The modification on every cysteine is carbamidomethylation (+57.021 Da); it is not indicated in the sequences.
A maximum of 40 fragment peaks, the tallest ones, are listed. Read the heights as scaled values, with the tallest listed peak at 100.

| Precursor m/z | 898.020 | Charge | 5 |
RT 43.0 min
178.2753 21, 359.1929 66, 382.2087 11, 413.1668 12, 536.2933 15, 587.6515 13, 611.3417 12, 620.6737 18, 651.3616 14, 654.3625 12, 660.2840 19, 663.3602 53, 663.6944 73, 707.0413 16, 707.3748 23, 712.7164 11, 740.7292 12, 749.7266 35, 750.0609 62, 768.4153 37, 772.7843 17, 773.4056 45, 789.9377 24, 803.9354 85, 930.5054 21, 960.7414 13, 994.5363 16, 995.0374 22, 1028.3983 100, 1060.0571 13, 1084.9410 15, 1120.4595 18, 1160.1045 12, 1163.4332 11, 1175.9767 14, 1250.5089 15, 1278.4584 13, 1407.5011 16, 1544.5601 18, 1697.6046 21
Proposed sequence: QRLFENLRMLPHAPGVQMQAIPEDAVHEDSGDEDGEDPDK
Confidence in the match: 90%
Other candidates: -
Elemental formula: C189H293N55O68S2
Fragment assignments:
178.2753 21 = ?, 359.1929 66 = y3, 382.2087 11 = internal PGVQ, 413.1668 12 = internal PEDA, 536.2933 15 = b13^3, 587.6515 13 = b15^3, 611.3417 12 = ?, 620.6737 18 = b16^3, 651.3616 14 = b10^2, 654.3625 12 = ?, 660.2840 19 = y6, 663.3602 53 = b17^3, 663.6944 73 = b17^3 isotope, 707.0413 16 = b18^3, 707.3748 23 = b18^3 isotope, 712.7164 11 = ?, 740.7292 12 = ?, 749.7266 35 = b19^3, 750.0609 62 = b19^3 isotope, 768.4153 37 = b12^2, 772.7843 17 = y14^2, 773.4056 45 = b20^3, 789.9377 24 = ?, 803.9354 85 = b13^2, 930.5054 21 = b16^2, 960.7414 13 = y27^3, 994.5363 16 = b17^2, 995.0374 22 = b17^2 isotope, 1028.3983 100 = y19^2, 1060.0571 13 = b18^2, 1084.9410 15 = y20^2, 1120.4595 18 = y21^2, 1160.1045 12 = ?, 1163.4332 11 = y11, 1175.9767 14 = y22-17^2, 1250.5089 15 = ?, 1278.4584 13 = y12, 1407.5011 16 = y13, 1544.5601 18 = y14, 1697.6046 21 = ?

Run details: Species in the dataset: Homo sapiens and Mus musculus. Digestion protease: trypsin. Acquisition: HCD on Orbitrap Fusion Lumos.